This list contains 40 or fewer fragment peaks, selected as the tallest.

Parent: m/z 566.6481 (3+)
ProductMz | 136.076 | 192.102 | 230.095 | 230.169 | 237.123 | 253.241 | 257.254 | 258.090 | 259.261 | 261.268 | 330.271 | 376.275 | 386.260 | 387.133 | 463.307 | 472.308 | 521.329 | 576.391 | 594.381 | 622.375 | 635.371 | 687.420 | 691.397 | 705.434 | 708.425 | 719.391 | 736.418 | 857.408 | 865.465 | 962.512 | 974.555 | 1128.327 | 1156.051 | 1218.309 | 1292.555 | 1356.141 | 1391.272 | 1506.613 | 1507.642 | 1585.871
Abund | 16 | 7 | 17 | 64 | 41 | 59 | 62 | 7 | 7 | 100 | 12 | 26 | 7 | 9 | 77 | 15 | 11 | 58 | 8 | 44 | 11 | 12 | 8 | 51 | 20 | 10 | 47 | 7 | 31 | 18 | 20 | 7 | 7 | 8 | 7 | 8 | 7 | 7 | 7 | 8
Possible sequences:
#1 TYK(+229.16)NPC(+57.02)ELSK(+229.16) (99%)
Molecular formula: C69[13C]8H126N16[15N]2O22S
Calculated mass: 1696.9224 Da
Residues whose order the peaks leave open: T1-K3
Peak identities: 463.307: y2 | 230.169: whole tag | 576.391: y3 | 705.434: y4 | 736.418: b4 | 622.375: b3 | 237.123: a2 | 865.465: y5 | 376.275: y1 | 708.425: a4 | 962.512: y6 | 230.095: internal-PC(+57.02)-CO | 136.076: imm(Y) | 472.308: internal-K(+229.16)N | 687.420: y4-H2O | 635.371: internal-YK(+229.16)N | 521.329: internal-YK(+229.16) | 719.391: b4-NH3 | 387.133: internal-PC(+57.02)E | 594.381: a3 | 258.090: internal-PC(+57.02)

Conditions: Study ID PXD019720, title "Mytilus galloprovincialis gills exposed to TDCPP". The sample was prepared from Mytilus galloprovincialis. Protein cleavage by trypsin. Acquisition was done on LTQ Orbitrap Elite.